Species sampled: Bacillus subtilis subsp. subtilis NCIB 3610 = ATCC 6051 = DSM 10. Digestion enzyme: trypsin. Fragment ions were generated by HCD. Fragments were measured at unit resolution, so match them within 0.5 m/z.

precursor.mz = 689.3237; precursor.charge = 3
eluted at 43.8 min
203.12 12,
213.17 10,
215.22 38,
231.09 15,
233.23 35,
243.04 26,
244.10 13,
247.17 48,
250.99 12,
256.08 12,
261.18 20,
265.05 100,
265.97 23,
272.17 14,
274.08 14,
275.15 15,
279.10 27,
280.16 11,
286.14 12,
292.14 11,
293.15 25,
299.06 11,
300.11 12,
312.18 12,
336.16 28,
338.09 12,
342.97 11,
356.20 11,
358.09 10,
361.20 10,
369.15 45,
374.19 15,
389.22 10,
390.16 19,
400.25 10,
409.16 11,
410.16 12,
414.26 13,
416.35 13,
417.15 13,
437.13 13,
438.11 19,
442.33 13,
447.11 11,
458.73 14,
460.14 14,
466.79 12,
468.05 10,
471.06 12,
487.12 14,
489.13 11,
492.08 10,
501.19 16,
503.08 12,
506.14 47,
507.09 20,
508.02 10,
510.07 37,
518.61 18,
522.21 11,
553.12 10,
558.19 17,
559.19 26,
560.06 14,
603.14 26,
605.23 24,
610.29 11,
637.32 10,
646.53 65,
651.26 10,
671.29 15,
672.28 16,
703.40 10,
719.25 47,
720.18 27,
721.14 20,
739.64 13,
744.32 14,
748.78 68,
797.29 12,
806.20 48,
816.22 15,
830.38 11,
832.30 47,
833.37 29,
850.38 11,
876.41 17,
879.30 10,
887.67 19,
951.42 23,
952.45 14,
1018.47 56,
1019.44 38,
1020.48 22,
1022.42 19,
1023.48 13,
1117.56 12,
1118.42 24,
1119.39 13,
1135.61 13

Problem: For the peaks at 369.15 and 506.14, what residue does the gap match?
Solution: The match is histidine (H): gap 136.99, residue mass 137.06.

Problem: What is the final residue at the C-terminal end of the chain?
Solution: Residue: arginine (R).

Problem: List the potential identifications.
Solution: EYYDGFSSVWLNVHGHR
Estimated probability: 99%

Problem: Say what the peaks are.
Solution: a2+ = 265.05, y2+ = 312.18, y3+ = 369.15, b3-H2O+ = 438.11, y4-NH3+ = 489.13, y4+ = 506.14, y4+ 13C = 507.09, y8++ = 510.07, b4-H2O+ = 553.12, y9++ = 559.19, y5+ = 605.23, y11++ or y16+++ = 646.53, y6+ = 719.25, y6+ 13C = 720.18, y13++ = 748.78, y14++ = 806.20, y7+ = 832.30, y7+ 13C = 833.37, y8+ = 1018.47, y8+ 13C = 1019.44, y9+ = 1117.56

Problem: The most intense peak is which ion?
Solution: m/z 265.05 is a2+: the first 2 residues (EY), charge 1+, minus CO.

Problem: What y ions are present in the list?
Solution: y2, y3, y4, y5, y6, y7, y8, y9, y13 and y14.

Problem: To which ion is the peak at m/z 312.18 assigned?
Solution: m/z 312.18 is due to y2+, that is, the last 2 residues (HR), charge 1+.